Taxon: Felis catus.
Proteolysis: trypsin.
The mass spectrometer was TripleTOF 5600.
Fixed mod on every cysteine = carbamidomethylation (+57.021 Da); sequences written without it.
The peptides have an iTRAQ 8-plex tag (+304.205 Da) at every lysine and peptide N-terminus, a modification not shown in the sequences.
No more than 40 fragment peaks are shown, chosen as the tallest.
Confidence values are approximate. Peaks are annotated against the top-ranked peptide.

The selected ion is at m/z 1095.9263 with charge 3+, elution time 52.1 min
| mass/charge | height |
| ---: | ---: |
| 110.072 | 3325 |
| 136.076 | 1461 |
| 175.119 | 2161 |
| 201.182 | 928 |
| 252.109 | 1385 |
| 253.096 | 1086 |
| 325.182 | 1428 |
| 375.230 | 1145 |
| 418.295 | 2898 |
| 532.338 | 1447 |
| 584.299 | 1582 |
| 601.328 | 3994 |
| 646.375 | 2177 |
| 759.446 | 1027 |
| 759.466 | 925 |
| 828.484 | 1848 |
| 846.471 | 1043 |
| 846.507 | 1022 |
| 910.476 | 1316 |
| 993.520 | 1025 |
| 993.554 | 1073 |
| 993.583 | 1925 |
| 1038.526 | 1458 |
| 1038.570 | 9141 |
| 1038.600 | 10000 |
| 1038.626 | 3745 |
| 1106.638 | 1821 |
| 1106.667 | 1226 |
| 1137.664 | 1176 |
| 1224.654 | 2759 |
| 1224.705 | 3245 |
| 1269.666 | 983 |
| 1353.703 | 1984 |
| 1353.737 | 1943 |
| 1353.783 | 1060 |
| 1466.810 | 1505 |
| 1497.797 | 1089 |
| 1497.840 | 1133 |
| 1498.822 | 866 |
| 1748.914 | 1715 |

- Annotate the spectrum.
  1038.600 [y9], 601.328 [y5], 110.072 [Imm-H], 1224.705 [y11], 418.295 [b1], 646.375 [b3], 175.119 [y1], 1353.737 [y12], 828.484 [b5-H2O], 1106.638 [b7], 1748.914 [b12], 584.299 [y5-NH3], 1466.810 [y13], 136.076 [Imm-Y], 532.338 [b2], 252.109 [HN internal], 910.476 [b13(2+)], 1137.664 [y10], 375.230 [y3], 1497.840 [b10], 993.554 [b6], 846.507 [b5], 759.466 [b4]

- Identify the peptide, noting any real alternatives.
  LNNLSFLYLDHNALESVPLNLPESLR - confident

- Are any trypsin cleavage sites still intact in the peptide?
  Missed sites: 0.

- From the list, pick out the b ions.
  b1, b2, b3, b4, b5, b6, b7, b10, b12 and b13.